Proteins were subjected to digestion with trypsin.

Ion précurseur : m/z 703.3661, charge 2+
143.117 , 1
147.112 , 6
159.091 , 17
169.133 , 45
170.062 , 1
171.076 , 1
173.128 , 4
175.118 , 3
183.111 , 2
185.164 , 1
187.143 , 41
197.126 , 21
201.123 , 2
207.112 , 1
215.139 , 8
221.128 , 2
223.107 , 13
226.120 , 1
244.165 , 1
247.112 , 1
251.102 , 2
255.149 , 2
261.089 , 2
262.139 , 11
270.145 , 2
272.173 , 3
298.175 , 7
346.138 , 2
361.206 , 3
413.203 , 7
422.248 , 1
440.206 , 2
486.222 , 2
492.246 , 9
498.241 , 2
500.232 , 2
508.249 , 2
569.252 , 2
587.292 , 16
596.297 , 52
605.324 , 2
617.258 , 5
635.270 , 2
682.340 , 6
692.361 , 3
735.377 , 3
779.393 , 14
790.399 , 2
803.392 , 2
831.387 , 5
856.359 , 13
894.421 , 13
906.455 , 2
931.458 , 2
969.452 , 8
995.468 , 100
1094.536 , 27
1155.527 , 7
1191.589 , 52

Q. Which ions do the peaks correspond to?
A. y1 +K (147.112), y2 +D (262.139), y3 +V (361.206), y4 +M (492.246), y6 +SI (692.361), y7 +S (779.393), y8 +D (894.421), y9 +T (995.468), y9^2 (498.241), y10 +V (1094.536), y11 +P (1191.589), y11^2 (596.297), b2 +TI (215.139), y11-H2O^2 (587.292), b2-H2O (197.126), a2 (187.143), internal VT-CO (173.128), internal VT-H2O (183.111), internal VT (201.123), internal PVT (298.175), internal PVTD (413.203), internal PVTDS (500.232)

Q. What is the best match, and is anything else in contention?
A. TIPVTDSSIMVDK (high)

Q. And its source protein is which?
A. Calmodulin-binding transcription activator 3 (CAMTA3, Q8GSA7), residues 254 to 266; number of other genes with the same peptide: 4.

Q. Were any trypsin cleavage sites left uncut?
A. Missed cleavages: none.